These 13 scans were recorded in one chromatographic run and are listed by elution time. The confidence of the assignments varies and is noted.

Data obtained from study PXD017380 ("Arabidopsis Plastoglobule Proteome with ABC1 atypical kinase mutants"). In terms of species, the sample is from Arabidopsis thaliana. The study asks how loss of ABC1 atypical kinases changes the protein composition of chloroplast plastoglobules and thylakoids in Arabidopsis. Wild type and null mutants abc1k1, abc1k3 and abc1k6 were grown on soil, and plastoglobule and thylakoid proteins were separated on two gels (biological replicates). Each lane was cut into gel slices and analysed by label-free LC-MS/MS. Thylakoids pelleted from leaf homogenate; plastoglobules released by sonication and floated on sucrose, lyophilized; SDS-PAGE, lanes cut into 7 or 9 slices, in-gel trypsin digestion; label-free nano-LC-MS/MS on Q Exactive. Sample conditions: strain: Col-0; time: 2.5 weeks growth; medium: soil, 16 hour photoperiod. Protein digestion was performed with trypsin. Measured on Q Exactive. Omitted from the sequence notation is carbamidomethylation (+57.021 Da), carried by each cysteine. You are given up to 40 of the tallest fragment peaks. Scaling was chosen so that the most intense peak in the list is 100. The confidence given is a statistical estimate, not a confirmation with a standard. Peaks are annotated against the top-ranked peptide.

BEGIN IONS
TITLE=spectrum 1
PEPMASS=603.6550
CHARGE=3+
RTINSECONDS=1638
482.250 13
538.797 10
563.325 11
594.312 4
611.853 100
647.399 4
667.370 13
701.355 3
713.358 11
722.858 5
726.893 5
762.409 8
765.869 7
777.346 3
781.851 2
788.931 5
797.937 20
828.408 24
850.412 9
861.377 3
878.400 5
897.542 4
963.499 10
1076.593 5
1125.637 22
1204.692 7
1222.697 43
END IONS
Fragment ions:
563.325,y9^2+
611.853,y10^2+
647.399,y5
667.370,y11-H2O^2+
713.358,internal PPMHLH
726.893,y12^2+
762.409,y13^2+
788.931,y14-H2O^2+
797.937,y14^2+
897.542,y7
1125.637,y9
1222.697,y10
Ranked matches: {"DVAATEPPMHLHHLLK": 0.90}
Modified residues: none | Precursor mass error: +1.6 ppm | Measured neutral mass: 1807.943 Da

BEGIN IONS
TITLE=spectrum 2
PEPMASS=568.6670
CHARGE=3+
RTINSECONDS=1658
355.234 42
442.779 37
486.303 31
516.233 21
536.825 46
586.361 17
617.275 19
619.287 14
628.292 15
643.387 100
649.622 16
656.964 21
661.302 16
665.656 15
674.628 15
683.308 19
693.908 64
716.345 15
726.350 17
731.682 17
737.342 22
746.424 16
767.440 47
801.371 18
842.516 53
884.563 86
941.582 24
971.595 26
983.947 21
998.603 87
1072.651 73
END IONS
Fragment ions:
442.779,y8^2+
486.303,y9^2+
536.825,y10^2+
586.361,y11^2+
643.387,y12^2+
693.908,y13^2+
767.440,y14^2+
884.563,y8
971.595,y9
1072.651,y10
Ranked matches: {"GIFTNVTSPTAKAKLR": 0.90}
Modified residues: none | Precursor mass error: +3.6 ppm | Measured neutral mass: 1702.979 Da

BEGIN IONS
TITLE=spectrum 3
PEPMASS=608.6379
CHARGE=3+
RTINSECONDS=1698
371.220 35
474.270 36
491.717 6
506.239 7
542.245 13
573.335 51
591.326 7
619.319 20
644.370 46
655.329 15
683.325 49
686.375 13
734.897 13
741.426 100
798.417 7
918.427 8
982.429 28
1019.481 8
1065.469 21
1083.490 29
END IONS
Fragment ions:
371.220,y7^2+
474.270,y4
491.717,b9^2+
506.239,b5-CH4SO
542.245,b10^2+
573.335,y5
619.319,y12-NH3^2+
644.370,y6
655.329,a6
683.325,b6
741.426,y7
982.429,b9
1019.481,b10-CH4SO
1065.469,b10-H2O
1083.490,b10
Ranked matches: {"LM(+15.99)DHGLPSDTPAVAVER": 0.90}
Modified residues: oxidation on M2 | Precursor mass error: +1.9 ppm | Measured neutral mass: 1822.892 Da

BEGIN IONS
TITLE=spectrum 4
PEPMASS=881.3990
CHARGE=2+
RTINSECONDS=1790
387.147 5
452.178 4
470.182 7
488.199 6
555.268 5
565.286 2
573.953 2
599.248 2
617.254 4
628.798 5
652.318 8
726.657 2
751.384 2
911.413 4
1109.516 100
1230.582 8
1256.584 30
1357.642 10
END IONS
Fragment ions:
387.147,b4-H2O
488.199,b5-H2O
555.268,y10^2+
565.286,y5
628.798,y11^2+
652.318,y6
751.384,y7
911.413,y8
1109.516,y10
1256.584,y11
1357.642,y12
Ranked matches: {"DSTTTFPTCVSSETTK": 0.90}
Modified residues: only the fixed ones | Precursor mass error: +3.4 ppm | Measured neutral mass: 1760.783 Da

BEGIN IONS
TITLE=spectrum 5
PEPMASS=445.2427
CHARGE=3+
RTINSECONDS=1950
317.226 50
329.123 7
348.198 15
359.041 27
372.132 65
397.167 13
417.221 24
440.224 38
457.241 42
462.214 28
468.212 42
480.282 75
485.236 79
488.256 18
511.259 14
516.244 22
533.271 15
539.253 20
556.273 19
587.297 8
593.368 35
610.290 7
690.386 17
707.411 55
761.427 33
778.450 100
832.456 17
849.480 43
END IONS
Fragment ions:
457.241,a5
468.212,b5-NH3
480.282,y4
485.236,b5
556.273,b6
593.368,y5
610.290,b7-NH3
690.386,y6-NH3
707.411,y6
761.427,y7-NH3
778.450,y7
832.456,y8-NH3
849.480,y8
Ranked matches: {"AADNIAANLYAVK": 0.90}
Modified residues: none | Precursor mass error: +1.9 ppm | Measured neutral mass: 1332.706 Da

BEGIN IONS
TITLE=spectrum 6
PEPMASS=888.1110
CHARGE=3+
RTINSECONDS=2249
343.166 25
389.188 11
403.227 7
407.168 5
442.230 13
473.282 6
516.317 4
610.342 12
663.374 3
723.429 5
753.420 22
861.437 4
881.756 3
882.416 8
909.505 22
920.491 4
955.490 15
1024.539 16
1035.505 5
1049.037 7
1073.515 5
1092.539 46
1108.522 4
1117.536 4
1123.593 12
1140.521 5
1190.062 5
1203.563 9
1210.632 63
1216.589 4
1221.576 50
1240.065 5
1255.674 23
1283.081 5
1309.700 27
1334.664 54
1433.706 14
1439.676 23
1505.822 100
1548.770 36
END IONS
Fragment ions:
473.282,y4
610.342,y5
723.429,y6
753.420,y13^2+
909.505,y7
955.490,y17^2+
1024.539,y8
1123.593,y9
1210.632,y10
1309.700,y11
1505.822,y13
Ranked matches: {"AGYSTSSVSTSEPVVSVDWLHANLR": 0.90}
Modified residues: none | Precursor mass error: +2.9 ppm | Measured neutral mass: 2661.311 Da

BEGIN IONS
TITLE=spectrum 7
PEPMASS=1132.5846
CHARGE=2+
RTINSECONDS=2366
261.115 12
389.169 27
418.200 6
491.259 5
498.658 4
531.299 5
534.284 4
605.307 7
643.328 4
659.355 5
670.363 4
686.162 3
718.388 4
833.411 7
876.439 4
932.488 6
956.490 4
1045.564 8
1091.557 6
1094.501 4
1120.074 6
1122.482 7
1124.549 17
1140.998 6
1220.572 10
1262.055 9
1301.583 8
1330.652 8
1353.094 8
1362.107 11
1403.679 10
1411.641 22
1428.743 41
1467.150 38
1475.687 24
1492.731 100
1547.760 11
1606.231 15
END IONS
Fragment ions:
418.200,b4
531.299,b5
534.284,y6
659.355,b6
876.439,y9
1094.501,y11
1475.687,y15-NH3
1492.731,y15
Ranked matches: {"GVNFIQIPTTVM(+15.99)AQVDSSVGGK": 0.90}
Modified residues: oxidation on M12 | Precursor mass error: +1.2 ppm | Measured neutral mass: 2263.155 Da

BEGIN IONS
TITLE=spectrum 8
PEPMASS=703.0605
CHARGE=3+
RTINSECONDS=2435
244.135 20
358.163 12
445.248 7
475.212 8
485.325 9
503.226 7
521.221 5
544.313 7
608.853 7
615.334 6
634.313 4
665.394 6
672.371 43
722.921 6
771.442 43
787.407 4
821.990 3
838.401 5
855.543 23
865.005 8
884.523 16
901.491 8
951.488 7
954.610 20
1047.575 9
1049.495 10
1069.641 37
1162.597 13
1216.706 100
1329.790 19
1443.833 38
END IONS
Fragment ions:
608.853,y10^2+
665.394,y11^2+
855.543,y7
865.005,y15^2+
954.610,y8
1069.641,y9
1216.706,y10
1329.790,y11
1443.833,y12
Ranked matches: {"NTYSVVNIFDVTLRPQLK": 0.90}
Modified residues: none | Precursor mass error: +5.8 ppm | Measured neutral mass: 2106.160 Da
Another precursor seems to contribute: ELDYLVGAVSNPK, charge 2, m/z 702.87; its peaks: b3 358.163, b4 521.221, y5 544.313, b5 634.313, y7 672.371, y8 771.442, y9 884.523

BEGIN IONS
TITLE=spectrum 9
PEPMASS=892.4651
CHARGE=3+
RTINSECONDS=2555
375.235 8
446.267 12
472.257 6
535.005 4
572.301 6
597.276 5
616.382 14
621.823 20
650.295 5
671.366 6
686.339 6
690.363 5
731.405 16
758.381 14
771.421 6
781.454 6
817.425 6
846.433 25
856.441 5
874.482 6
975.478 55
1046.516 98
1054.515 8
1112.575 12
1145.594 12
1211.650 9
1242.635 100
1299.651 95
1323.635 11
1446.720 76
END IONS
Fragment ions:
375.235,y3
446.267,y4
616.382,y6
621.823,y12^2+
731.405,y7
758.381,b9-H2O
846.433,y8
975.478,y9
1046.516,y10
1112.575,b13-H2O
1145.594,y11
1211.650,b14-H2O
1242.635,y12
1299.651,y13
1446.720,y14
Ranked matches: {"VSAVGFGASPLGSVFGPVAEDDAVATVR": 0.90}
Modified residues: none | Precursor mass error: +4.9 ppm | Measured neutral mass: 2674.373 Da

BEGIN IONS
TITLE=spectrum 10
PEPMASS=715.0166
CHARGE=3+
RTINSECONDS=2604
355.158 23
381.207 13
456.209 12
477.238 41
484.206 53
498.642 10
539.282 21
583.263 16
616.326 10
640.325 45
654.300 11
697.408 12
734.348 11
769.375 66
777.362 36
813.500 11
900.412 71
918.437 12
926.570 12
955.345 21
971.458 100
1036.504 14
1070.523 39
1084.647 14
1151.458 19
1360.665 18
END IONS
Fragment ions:
381.207,y3
477.238,b4
484.206,internal PGAEE
539.282,y5
640.325,y6
769.375,y7
777.362,y15^2+
900.412,y8
971.458,y9
1070.523,y10
Ranked matches: {"SIFEIPGAEEVAMETASFSK": 0.90}
Modified residues: none | Precursor mass error: +4.1 ppm | Measured neutral mass: 2142.028 Da

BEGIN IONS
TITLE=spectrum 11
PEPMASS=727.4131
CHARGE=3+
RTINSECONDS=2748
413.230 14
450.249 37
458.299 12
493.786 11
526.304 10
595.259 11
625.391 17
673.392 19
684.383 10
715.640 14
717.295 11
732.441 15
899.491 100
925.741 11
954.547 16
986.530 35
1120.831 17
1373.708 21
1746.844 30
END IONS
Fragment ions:
450.249,y8^2+
625.391,b6
673.392,y6
899.491,y8
986.530,y9
Ranked matches: {"LVIAEVLVDELSPESQGIIR": 0.60, "another sequence or form": 0.40}
Measured neutral mass: 2179.217 Da

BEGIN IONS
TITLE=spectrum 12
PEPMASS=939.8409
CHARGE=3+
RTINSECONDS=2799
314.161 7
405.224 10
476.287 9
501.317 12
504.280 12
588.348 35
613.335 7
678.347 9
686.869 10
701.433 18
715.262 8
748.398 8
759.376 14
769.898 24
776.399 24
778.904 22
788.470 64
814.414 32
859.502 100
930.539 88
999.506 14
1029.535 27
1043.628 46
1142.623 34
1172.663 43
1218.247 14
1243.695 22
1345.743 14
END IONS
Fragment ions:
476.287,a5
501.317,y5
504.280,b5
588.348,y6
701.433,y7
748.398,a8
759.376,b8-NH3
776.399,b8
788.470,y8
859.502,y9
930.539,y10
1029.535,b11
1043.628,y11
1142.623,b12
1172.663,y12
1243.695,y13
Ranked matches: {"YGIAVGNTPGVLTETTAELAASLSLAAAR": 0.90}
Modified residues: none | Precursor mass error: +3.2 ppm | Measured neutral mass: 2816.501 Da

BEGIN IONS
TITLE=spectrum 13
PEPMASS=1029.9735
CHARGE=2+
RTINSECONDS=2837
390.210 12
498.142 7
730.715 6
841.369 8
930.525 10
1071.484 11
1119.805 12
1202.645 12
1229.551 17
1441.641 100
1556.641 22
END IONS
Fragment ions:
390.210,b3
841.369,y7
1071.484,y9
1229.551,y11
1441.641,y13
1556.641,y14
Ranked matches: {"LFEIDPDGTVMAFADMMR": 0.90}
Modified residues: none | Precursor mass error: +3.1 ppm | Measured neutral mass: 2057.932 Da